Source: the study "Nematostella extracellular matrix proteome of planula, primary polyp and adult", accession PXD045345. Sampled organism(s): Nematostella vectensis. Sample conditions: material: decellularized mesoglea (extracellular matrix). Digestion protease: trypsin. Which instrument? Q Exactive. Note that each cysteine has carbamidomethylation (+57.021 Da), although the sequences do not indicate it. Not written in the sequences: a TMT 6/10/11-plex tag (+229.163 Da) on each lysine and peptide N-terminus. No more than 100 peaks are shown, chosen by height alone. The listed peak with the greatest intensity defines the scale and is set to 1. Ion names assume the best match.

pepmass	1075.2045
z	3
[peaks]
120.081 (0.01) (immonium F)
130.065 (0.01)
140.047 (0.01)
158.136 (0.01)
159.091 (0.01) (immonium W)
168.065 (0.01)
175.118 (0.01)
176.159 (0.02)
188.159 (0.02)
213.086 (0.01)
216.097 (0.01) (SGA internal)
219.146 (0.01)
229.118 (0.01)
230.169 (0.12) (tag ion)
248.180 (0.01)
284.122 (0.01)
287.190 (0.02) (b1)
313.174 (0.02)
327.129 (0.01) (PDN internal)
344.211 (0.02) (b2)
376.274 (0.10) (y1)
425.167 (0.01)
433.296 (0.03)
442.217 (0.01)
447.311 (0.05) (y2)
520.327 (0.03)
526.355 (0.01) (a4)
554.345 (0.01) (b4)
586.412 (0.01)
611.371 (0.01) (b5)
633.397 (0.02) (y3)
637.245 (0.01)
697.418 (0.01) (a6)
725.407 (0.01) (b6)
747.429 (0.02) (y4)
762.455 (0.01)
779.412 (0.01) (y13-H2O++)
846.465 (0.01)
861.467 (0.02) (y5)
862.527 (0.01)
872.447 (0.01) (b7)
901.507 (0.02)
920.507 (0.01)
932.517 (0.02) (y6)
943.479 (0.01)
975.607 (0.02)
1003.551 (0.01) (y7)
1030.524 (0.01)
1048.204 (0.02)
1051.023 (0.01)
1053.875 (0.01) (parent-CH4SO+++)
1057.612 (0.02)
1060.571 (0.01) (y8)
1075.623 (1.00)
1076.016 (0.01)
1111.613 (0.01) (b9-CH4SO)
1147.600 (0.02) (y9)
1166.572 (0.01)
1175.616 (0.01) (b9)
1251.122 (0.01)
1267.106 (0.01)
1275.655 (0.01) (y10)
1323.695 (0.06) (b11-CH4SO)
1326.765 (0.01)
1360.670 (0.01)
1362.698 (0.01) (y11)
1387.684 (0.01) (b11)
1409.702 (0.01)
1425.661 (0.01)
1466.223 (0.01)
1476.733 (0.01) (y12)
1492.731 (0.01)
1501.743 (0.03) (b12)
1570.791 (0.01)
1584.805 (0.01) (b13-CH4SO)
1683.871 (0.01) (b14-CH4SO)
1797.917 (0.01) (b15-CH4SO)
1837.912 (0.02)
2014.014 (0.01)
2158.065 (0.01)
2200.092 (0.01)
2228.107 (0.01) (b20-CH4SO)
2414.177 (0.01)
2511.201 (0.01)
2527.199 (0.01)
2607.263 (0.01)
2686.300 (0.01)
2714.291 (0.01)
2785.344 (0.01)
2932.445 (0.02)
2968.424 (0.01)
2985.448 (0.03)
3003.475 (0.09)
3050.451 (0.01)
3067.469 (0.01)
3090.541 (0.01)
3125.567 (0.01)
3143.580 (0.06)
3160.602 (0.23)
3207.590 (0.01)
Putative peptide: GGPLGNM(ox)FRPDNFVNSQSGAANNWAK
Posterior probability: 0.99
Lower-ranked matches: none in contention
Chemical formula: C135[13C]8H217N39[15N]2O42S; Calculated monoisotopic mass: 3222.6035 Da; Intensity explained: 26%; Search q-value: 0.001; Organism: Nematostella vectensis; Order not shown by the fragments: P3-L4, F8-R9, P10-D11, F13-V14